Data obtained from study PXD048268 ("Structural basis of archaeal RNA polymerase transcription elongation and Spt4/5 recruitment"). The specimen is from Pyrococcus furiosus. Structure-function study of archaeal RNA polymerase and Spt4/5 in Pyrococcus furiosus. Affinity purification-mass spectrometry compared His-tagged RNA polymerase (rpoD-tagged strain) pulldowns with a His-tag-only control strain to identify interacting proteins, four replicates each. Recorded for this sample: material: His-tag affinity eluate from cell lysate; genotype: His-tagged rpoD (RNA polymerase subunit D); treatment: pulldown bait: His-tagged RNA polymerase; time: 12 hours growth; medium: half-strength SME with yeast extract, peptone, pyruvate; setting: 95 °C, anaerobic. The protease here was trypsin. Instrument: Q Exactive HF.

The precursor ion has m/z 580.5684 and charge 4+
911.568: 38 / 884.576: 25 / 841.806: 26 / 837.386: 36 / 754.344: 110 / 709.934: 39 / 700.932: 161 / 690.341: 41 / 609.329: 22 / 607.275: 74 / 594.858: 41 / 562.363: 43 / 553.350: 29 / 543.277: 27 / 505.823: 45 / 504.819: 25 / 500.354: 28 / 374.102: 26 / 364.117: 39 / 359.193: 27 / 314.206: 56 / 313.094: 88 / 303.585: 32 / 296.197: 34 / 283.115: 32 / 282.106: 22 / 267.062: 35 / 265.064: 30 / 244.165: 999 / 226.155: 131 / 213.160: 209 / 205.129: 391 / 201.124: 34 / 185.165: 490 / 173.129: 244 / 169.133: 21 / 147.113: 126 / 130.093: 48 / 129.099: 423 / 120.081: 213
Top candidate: IVTVKDVVRIPPTM(ox)FTM(ox)DPK
Assignment confidence: 99%
Molecular formula: C104H175N25O30S2
Calculated mass: 2318.2378 Da
Precursor error: +2.9 ppm
Explained intensity: 70%
Backbone bonds with an ion: 10 of 19
From protein: DNA-directed RNA polymerase subunit Rpo7 (rpo7, Q8U439)
Species: Pyrococcus furiosus
Order not fixed by the main ion series: I1-V2, V4-R9, P11-T13, T16-M17
Ion assignments: immonium F at 120.081, y1 at 147.113, internal VT-CO at 173.129, a2 at 185.165, internal VT at 201.124, b2 at 213.160, y2-H2O at 226.155, y2 at 244.165, b3-H2O at 296.197, b3 at 314.206, y3 at 359.193, internal TM(ox)D at 364.117, b9²⁺ at 505.823, y5-CH4SO at 543.277, b10²⁺ at 562.363, y5 at 607.275, y6-CH4SO at 690.341, b13-H2O²⁺ at 700.932, b13²⁺ at 709.934, y6 at 754.344, y7-CH4SO at 837.386